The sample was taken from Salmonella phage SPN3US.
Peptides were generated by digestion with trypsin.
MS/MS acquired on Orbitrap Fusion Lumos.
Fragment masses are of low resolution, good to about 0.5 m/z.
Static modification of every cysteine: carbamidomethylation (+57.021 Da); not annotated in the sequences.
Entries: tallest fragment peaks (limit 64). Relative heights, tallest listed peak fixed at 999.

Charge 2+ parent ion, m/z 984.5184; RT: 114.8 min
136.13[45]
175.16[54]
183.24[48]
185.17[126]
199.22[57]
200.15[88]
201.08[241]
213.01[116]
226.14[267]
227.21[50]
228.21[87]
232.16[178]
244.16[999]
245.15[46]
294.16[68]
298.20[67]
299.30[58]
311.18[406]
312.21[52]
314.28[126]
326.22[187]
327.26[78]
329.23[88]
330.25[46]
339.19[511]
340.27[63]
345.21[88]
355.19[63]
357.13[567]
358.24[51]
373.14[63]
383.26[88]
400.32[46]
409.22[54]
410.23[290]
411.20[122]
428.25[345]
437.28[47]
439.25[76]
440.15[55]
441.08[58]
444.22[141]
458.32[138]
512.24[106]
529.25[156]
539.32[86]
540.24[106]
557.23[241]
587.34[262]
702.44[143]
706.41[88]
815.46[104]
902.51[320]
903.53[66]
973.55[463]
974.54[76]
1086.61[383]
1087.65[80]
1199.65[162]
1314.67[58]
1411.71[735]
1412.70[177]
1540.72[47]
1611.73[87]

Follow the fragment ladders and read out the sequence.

Given a precursor m/z of 984.5184 and a charge of 2+, the neutral mass equals 1967.022 Da.

y ladder, read from the C-terminal end, beginning with water plus a proton (19.018):
y1 175.16: +156.14 = R
y2 232.16: +57.00 = G
y3 345.21: +113.05 = L/I
y4 458.32: +113.11 = L/I
y5 587.34: +129.02 = E
y6 702.44: +115.10 = D
y7 815.46: +113.02 = L/I
y8 902.51: +87.05 = S
y9 973.55: +71.04 = A
y10 1086.61: +113.06 = L/I
y11 1199.65: +113.04 = L/I
y12 1314.67: +115.02 = D
y13 1411.71: +97.04 = P
y14 1540.72: +129.01 = E
y15 1611.73: +71.01 = A
Delta (MH+ - last y): 356.30 = a gap, not read here

In the b series, reading runs from the N-terminus and begins at a proton (1.007):
b2 244.16: +243.15 = a gap consistent with D + K/Q, or E + N, or G + W, or R + S
b3 357.13: +112.97 = L/I
b4 428.25: +71.12 = A
b5 557.23: +128.98 = E

So far the sequence reads {243.15}LAEPDLLASLDELLGR, with masses in place of the unread parts. Each L may be isoleucine.

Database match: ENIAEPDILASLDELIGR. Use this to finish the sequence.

EN accounts for the 243.15 gap (calc. 243.086).
The peptide's calculated mass is 1967.021 Da.

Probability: 99%
Fragment matches:
244.16 → b2
1411.71 → y13
357.13 → b3
339.19 → b3-H2O
973.55 → y9
1086.61 → y10
428.25 → b4
902.51 → y8
410.23 → b4-H2O
226.14 → b2-H2O
587.34 → y5
557.23 → b5
232.16 → y2
1412.70 → y13 isotope
1199.65 → y11
529.25 → a5
702.44 → y6
458.32 → y4
540.24 → b5-NH3
815.46 → y7
329.23 → a3
706.41 → y13(2+)
345.21 → y3
1611.73 → y15
539.32 → b5-H2O
1087.65 → y10 isotope
974.54 → y9 isotope
903.53 → y8 isotope
1314.67 → y12
175.16 → y1
358.24 → b3 isotope
1540.72 → y14
400.32 → a4